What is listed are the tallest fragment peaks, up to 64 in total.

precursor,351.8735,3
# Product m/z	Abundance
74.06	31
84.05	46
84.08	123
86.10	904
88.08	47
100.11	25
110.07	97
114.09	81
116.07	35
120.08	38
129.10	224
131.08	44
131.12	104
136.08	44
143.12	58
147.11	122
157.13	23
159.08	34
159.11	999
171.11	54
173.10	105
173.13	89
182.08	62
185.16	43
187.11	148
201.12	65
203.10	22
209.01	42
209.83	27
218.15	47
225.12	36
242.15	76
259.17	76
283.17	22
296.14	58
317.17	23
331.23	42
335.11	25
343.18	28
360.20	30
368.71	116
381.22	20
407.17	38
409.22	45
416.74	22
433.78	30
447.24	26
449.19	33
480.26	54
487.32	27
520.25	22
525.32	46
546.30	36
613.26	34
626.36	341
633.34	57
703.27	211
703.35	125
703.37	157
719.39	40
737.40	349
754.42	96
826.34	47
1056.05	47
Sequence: SVIQTGHLAK (99%)
PTMs: none; Chemical formula: C46H80N14O14; Precursor error: +0.8 ppm; Explained intensity: 65%; Cleavages seen: 7 of 9; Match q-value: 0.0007; Source protein: Leucine-rich repeat-containing protein 31 (LRRC31, Q6UY01); Residues: 444-453; Stretches of unproven order: S1-V2, G6-H7
Ion assignments: y1++ at 74.06, Imm-Q-NH3 at 84.05, Imm-K-NH3 at 84.08, Imm-L/I at 86.10, Imm-H at 110.07, y1-H2O at 129.10, internal TG-CO at 131.08, y1 at 147.11, internal TG at 159.08, a2 at 159.11, b2 at 187.11, y2-NH3 at 201.12, y2 at 218.15, internal IQ at 242.15, internal TGH at 296.14, y3 at 331.23, y7-H2O++ at 368.71, internal TGHL at 409.22, y5 at 525.32, y6 at 626.36, y7-NH3 at 737.40, y7 at 754.42

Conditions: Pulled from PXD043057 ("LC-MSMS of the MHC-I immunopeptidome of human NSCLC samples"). The biological material was derived from Homo sapiens. Recorded for this sample: material: lung tumor tissue; clinical group: non-small cell lung carcinoma; extract: MHC class I immunoprecipitation (W6/32), eluted peptides. Undigested sample; no protease applied. MS instrument: orbitrap.